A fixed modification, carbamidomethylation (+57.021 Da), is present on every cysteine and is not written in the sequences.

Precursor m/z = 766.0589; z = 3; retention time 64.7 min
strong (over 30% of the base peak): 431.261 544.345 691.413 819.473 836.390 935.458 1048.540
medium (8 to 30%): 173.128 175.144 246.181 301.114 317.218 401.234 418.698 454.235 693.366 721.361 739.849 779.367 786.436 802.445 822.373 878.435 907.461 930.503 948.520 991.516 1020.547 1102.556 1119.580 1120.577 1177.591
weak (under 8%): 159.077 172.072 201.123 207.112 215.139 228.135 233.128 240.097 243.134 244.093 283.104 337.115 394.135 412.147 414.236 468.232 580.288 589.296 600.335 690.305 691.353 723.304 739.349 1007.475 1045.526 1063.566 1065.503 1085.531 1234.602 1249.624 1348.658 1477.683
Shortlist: unassigned

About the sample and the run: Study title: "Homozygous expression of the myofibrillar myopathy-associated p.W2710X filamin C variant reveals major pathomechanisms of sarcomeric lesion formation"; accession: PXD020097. The biological material was derived from Mus musculus. Conditions of this sample: material: soleus muscle fiber sarcoplasm, laser-microdissected; extract: tryptic digest. Enzyme: trypsin. Mass spectrometer used: Q Exactive.